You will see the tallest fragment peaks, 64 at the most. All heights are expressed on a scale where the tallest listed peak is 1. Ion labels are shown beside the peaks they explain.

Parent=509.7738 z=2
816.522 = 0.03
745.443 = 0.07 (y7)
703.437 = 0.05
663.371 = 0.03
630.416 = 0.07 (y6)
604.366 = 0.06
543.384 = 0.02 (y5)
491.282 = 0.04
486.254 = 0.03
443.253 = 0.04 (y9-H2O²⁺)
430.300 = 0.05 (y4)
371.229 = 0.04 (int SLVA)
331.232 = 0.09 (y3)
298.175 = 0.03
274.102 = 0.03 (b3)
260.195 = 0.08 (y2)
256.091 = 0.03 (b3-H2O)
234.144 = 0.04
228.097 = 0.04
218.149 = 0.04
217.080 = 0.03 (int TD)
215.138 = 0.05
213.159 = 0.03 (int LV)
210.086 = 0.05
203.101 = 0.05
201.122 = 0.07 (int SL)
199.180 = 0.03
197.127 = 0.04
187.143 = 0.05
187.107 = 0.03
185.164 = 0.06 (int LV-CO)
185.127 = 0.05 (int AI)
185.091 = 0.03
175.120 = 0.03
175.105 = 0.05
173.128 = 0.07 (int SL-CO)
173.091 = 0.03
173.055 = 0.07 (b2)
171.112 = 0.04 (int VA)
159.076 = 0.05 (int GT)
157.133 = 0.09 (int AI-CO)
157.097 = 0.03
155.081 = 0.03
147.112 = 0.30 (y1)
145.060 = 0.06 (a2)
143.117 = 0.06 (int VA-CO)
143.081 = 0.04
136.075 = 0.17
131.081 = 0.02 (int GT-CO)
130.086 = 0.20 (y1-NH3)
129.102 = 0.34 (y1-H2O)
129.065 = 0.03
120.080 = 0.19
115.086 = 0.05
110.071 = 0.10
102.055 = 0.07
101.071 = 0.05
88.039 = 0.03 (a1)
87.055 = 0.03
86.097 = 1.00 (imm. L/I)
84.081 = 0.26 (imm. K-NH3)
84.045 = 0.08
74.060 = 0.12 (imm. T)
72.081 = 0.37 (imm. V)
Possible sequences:
1. N(+0.98)GTDSLVAIK | almost certain
Modifications: deamidation on N1
Formula: C43H75N11O17
Theoretical neutral mass: 1017.5342 Da
Precursor error: -1.2 ppm
Intensity explained: 69%
Bonds covered: 8 of 9
Observed mass: 1017.533 Da
Order not fixed by the main ion series: N1-G2

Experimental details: Protease for the digest: trypsin. Peptides were fragmented with HCD and the spectra were recorded on Q Exactive Plus.